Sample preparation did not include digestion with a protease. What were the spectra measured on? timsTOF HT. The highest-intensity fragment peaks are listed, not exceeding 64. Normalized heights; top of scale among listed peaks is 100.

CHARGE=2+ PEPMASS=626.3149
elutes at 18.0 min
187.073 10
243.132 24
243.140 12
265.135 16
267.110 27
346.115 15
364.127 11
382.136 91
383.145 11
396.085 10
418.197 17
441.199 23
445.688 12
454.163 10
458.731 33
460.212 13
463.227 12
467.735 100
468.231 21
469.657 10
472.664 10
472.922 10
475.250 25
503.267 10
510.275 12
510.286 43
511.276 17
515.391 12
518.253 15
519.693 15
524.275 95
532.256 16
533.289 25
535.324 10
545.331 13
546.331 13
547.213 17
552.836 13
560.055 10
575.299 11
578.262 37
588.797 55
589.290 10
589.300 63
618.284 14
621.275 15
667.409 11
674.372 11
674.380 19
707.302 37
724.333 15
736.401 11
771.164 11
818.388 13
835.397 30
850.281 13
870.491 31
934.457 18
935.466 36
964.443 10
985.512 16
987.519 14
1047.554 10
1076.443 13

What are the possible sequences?
HEDPVEKVIEG
Confidence: almost certain, 99%

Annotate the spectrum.
b8^2 at 467.735, b9^2 at 524.275, b3 at 382.136, b10^2 iso1 at 589.300, b10^2 at 588.797, b6 at 707.302, b5 at 578.262, b8-18^2 at 458.731, y8 at 870.491, b7 at 835.397, b2 at 267.110, int IE at 243.132, int EDPV at 441.199, b8 at 934.457, b7^2 at 418.197, y9 at 985.512, y5 at 545.331, b3-18 at 364.127, y6 at 674.372, b9 at 1047.554, y2-18 at 187.073

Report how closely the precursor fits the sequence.
The expected m/z is 626.3144, making the error +0.8 ppm.

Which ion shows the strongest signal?
The signal at m/z 467.735 is annotated b8^2: the first 8 residues (HEDPVEKV), charge 2+.

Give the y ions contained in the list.
y5, y6, y8 and y9.